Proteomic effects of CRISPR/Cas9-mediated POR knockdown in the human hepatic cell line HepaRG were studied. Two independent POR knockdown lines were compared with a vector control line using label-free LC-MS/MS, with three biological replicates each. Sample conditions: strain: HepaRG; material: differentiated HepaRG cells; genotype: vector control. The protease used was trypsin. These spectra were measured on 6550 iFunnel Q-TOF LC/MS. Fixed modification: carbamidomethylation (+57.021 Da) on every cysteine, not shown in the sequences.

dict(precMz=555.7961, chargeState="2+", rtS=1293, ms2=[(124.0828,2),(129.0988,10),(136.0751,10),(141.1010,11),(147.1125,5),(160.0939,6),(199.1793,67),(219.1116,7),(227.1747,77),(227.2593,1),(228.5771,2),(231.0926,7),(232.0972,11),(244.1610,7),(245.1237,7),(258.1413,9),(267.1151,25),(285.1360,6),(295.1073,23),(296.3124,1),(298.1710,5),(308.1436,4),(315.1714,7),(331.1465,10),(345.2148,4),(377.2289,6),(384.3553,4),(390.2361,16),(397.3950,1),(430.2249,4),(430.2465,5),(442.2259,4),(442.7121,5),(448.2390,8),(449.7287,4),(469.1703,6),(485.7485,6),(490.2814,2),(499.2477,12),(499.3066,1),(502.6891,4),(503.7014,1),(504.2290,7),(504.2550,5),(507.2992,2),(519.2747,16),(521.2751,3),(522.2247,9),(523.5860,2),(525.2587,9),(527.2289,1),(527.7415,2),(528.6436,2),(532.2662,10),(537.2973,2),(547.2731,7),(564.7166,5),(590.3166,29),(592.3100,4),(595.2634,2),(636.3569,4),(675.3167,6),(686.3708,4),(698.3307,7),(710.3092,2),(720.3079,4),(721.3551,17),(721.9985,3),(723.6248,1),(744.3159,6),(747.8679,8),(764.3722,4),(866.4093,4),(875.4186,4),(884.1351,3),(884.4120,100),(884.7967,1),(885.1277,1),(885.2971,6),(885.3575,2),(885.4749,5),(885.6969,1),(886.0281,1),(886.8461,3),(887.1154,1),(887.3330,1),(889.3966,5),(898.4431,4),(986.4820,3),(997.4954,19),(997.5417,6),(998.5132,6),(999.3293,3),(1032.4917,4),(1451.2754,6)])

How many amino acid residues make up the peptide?
Number of residues: 10.

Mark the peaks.
136.0751	immonium Y
147.1125	y1
199.1793	a2
227.1747	b2
267.1151	int YM-CO
295.1073	int YM
390.2361	b3
430.2249	y4-H2O
442.7121	y8^2+
448.2390	y4
499.2477	y9^2+
519.2747	y5
521.2751	b4
547.2731	prec-NH3^2+
590.3166	y6
592.3100	b5
721.3551	y7
866.4093	y8-H2O
875.4186	b8-H2O
884.4120	y8
997.4954	y9

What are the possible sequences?
ILYMAAETAK
Match probability: 0.99

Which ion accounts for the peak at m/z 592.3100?
Ion: b5. m/z: 592.3100. Corresponds to the first 5 residues (ILYMA), charge 1+.

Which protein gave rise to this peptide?
Glycine N-acyltransferase (GLYAT, Q6IB77), residues 132 to 141.

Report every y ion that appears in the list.
y1, y4, y5, y6, y7, y8 and y9.